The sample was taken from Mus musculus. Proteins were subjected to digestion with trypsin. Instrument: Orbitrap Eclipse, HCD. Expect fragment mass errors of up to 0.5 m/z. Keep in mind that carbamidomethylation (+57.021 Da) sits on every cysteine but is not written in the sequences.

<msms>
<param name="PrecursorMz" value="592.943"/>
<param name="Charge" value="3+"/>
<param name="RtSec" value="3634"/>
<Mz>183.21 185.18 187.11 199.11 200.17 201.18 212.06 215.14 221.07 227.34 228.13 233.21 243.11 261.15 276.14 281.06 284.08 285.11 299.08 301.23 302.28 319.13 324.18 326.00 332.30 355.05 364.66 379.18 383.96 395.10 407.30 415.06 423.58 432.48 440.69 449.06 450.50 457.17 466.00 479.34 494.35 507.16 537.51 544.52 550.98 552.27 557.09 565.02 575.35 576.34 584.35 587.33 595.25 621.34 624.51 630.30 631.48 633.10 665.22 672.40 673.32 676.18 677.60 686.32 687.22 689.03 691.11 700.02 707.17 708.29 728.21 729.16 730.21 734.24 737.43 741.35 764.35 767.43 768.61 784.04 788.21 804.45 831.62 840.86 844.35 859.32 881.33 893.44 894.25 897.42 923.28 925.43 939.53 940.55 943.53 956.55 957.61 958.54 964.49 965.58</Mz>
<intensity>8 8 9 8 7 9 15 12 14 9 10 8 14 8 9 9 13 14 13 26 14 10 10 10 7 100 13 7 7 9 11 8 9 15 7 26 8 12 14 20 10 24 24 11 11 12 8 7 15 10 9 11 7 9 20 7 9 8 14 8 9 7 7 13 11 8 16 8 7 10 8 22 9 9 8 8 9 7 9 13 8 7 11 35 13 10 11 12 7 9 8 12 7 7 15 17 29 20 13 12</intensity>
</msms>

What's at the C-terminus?
R, that is, arginine.

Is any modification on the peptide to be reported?
No, nothing to report.

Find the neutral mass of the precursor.
Using (m/z − 1.00728) × 3, the mass is 1775.807 Da.

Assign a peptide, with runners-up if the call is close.
PNWDYHAEVQAFGSR (high)

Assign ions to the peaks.
b2+ 212.06, y3+ 319.13, b6++ 407.30, y4+ 466.00, b8++ 507.16, y6+ 665.22, b5+ 676.18, y7+ 764.35, y14++ 840.86, y8+ 893.44, y8+ isotope 894.25, y9+ 964.49